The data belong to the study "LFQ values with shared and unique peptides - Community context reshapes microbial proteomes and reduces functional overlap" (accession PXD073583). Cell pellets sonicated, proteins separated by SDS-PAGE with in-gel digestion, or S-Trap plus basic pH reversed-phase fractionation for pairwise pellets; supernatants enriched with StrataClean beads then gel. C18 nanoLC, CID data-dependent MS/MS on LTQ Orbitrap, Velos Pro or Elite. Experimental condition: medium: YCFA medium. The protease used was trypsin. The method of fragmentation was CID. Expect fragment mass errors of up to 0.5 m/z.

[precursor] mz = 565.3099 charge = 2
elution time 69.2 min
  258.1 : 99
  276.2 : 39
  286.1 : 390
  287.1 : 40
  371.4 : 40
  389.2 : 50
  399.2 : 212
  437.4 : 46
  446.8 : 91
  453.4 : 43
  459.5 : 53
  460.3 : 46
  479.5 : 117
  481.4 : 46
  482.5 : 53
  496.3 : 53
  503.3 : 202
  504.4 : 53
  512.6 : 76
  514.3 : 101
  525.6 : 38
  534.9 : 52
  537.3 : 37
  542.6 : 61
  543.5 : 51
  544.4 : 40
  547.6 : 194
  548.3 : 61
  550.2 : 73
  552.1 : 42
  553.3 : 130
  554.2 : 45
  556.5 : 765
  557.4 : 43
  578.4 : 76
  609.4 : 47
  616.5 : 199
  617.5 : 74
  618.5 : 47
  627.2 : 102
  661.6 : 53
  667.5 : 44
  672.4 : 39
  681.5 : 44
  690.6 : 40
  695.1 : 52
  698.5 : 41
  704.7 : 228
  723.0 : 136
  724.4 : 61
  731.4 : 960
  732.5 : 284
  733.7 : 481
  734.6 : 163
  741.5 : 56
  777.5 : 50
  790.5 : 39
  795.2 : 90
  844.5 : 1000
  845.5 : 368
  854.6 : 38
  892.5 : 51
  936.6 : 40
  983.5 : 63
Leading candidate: N[+0.9840]GLLDLNLEK 98%
Theoretical neutral mass: 1128.6027 Da | Precursor mass error: +2.3 ppm | Share of listed intensity explained: 63% | Bonds covered: 8 of 9 | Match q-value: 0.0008 | Protein match: Putative multiple sugar transport system ATP-binding protein (SAMN02745229_01099, A0A1M5WP58) | Species: Butyrivibrio fibrisolvens | Neutral mass: 1128.605 Da | Residues the ladder does not order: N1-G2
Labelled peaks: 276.2 y2 +EK, 389.2 y3 +L, 503.3 y4 +N, 616.5 y5 +L, 731.4 y6 +D, 844.5 y7 +L, 479.5 y8²⁺ +L, 286.1 b3 +N[+0.9840]GL, 399.2 b4 +L, 514.3 b5 +D, 627.2 b6 +L, 741.5 b7 +N, 854.6 b8 +L, 983.5 b9 +E, 496.3 b5-H2O, 609.4 b6-H2O, 724.4 b7-NH3, 258.1 a3 or y2-H2O, 556.5 precursor-H2O²⁺, 504.4 y4 iso1, 617.5 y5 iso1, 732.5 y6 iso1, 845.5 y7 iso1